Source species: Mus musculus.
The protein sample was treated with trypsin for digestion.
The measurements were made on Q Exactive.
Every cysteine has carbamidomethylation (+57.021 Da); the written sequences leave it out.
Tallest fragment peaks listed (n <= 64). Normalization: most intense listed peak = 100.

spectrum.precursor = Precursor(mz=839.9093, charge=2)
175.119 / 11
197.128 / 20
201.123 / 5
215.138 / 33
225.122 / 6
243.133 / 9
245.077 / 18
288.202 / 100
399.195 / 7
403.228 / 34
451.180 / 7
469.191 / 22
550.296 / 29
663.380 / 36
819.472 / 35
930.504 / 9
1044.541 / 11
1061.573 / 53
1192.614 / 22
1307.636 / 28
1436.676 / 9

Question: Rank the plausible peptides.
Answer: ELEDMNQK[+27.9949]LFDLR
Est. probability: 0.90

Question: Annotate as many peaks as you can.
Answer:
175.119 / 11 y_1
197.128 / 20 none
201.123 / 5 none
215.138 / 33 a_2
225.122 / 6 b_2-18
243.133 / 9 b_2
245.077 / 18 int ED
288.202 / 100 y_2
399.195 / 7 int NQK[+27.9949]
403.228 / 34 y_3
451.180 / 7 none
469.191 / 22 b_4-18
550.296 / 29 y_4
663.380 / 36 y_5
819.472 / 35 y_6
930.504 / 9 y_7-17
1044.541 / 11 y_8-17
1061.573 / 53 y_8
1192.614 / 22 y_9
1307.636 / 28 y_10
1436.676 / 9 y_11

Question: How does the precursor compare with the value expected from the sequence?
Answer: Error in ppm: +0.5 (calculated m/z 839.9089).

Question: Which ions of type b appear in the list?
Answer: b2.